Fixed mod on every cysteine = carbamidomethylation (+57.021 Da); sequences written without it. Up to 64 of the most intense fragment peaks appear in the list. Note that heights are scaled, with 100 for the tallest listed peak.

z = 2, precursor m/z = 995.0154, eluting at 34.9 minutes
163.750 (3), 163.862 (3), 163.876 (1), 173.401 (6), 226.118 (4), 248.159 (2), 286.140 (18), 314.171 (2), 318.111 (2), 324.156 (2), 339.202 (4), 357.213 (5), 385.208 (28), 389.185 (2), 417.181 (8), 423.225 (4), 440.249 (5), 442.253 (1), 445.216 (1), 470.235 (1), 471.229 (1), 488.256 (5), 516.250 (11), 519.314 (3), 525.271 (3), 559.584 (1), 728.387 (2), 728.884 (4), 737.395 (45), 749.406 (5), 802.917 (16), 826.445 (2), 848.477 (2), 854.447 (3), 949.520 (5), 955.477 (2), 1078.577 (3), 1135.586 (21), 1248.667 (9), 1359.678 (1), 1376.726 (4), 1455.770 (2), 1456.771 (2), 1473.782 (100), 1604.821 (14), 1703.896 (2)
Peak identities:
m/z 226.118: internal PQ
m/z 248.159: y2
m/z 286.140: b3
m/z 314.171: internal DVV
m/z 339.202: internal PQL
m/z 357.213: a4
m/z 385.208: b4
m/z 488.256: a5
m/z 516.250: b5
m/z 519.314: y5
m/z 525.271: internal PQLGE
m/z 728.387: y14-H2O++
m/z 728.884: y14-NH3++
m/z 737.395: y14++
m/z 749.406: y7
m/z 802.917: y15++
m/z 826.445: a8
m/z 848.477: y8
m/z 854.447: b8
m/z 949.520: y9
m/z 1135.586: y11
m/z 1248.667: y12
m/z 1376.726: y13
m/z 1455.770: y14-H2O
m/z 1456.771: y14-H2O isotope
m/z 1473.782: y14
m/z 1604.821: y15
m/z 1703.896: y16
Proposed sequence: ADVVMPQLGETVTEGTITK, 0.99
Mods: none | Calculated mass: 1988.0136 Da | Precursor mass error: +1.3 ppm | Matched intensity: 87% | Source protein: Dihydrolipoamide acetyltransferase component of pyruvate dehydrogenase complex (sucB, A0A0D8FY22) | Position in protein: 2-20 | Precursor neutral mass: 1988.016 Da | Order not fixed by the main ion series: A1-V3, G9-E10, T13-E14, G15-I17, T18-K19

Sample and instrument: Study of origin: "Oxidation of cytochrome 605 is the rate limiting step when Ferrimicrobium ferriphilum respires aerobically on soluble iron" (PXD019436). The biological source of the sample is Ferrimicrobium acidiphilum DSM 19497. Sample conditions: run type: fraction series; strain: DSM 19497; material: cells; fraction: basic reverse phase fraction 08. Cleaved with trypsin. Recorded with HCD fragmentation (instrument: Orbitrap Fusion).